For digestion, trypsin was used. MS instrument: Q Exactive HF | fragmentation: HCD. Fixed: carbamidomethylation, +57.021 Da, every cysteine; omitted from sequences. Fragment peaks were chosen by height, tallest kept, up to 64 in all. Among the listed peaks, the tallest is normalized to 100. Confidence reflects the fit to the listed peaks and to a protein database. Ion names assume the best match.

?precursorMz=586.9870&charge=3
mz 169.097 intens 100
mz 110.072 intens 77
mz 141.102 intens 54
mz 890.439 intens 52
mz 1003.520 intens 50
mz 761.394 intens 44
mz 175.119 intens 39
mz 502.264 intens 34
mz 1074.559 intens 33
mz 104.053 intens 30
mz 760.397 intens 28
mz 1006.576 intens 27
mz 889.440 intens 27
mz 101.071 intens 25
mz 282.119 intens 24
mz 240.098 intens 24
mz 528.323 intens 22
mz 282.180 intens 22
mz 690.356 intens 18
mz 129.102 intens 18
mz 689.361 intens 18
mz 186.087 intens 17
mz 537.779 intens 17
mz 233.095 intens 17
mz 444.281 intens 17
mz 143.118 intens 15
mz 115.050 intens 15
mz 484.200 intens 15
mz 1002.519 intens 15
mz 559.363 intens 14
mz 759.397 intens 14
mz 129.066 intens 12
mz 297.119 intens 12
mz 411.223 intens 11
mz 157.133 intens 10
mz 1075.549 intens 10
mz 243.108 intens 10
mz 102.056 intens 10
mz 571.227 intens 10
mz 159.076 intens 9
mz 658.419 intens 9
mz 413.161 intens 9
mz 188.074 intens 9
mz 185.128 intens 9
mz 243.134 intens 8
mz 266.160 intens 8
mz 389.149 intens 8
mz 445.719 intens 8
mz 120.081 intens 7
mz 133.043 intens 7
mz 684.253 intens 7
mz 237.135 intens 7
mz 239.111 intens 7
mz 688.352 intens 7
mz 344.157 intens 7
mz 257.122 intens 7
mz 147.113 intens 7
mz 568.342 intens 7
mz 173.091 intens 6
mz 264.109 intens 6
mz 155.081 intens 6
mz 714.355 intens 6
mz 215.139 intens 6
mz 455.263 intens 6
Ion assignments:
ion	m/z
immonium Q	101.071
immonium E	102.056
immonium M	104.053
immonium H	110.072
y1	175.119
a2	233.095
b3	389.149
y8++	455.263
y5	559.363
y6	658.419
y9	1006.576
Putative peptide: MEQVHKPHNVSAIIR
Confidence: medium, 65%
Other possibilities: -
Neutral mass: 1757.939 Da